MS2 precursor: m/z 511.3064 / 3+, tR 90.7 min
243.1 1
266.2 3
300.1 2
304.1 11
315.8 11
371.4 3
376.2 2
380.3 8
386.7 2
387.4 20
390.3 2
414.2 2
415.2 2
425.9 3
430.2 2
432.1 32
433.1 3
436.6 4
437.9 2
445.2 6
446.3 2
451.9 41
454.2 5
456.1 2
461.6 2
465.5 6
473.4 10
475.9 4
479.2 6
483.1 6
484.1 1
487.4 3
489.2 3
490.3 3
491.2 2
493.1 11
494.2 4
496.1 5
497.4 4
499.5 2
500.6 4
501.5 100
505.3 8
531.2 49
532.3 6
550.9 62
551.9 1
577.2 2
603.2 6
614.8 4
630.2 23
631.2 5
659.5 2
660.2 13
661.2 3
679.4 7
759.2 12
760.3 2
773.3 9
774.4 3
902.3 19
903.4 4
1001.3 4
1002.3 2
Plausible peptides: {"[TMT6plex]-FLIGLEVVQER": "99%"}
Explained intensity: 76%
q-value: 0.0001
Protein match: A-kinase anchor protein SPHKAP (Sphkap, Q6NSW3)
Position in protein: 176-186
Protein's organism: Mus musculus
Neutral mass: 1530.897 Da
Order not shown by the fragments: F1-I3, E10-R11
Peak identities: 501.5 -> b_7^2; 550.9 -> b_8^2; 531.2 -> y_4; 451.9 -> b_6^2; 432.1 -> y_3; 630.2 -> y_5; 387.4 -> b_5^2; 902.3 -> b_6; 660.2 -> b_4; 759.2 -> y_6; 315.8 -> y_5^2; 304.1 -> y_2; 773.3 -> b_5; 380.3 -> y_6^2; 603.2 -> b_3; 532.3 -> y_4 iso1; 631.2 -> y_5 iso1; 903.4 -> b_6 iso1; 436.6 -> y_7^2; 614.8 -> b_9^2; 433.1 -> y_3 iso1; 774.4 -> b_5 iso1; 661.2 -> b_4 iso1; 760.3 -> y_6 iso1

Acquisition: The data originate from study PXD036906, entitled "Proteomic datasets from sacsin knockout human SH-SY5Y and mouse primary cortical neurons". Organism of origin: Mus musculus. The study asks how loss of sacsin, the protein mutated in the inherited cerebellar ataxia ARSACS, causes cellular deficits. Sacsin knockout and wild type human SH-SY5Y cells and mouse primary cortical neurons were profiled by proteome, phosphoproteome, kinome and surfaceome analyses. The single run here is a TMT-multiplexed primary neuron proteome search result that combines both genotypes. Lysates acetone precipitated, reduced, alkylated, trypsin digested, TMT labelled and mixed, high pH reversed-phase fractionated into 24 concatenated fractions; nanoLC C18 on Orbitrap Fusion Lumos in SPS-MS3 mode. Digested with trypsin. Note that fragmentation was by CID. Fragment masses are of low resolution, good to about 0.5 m/z.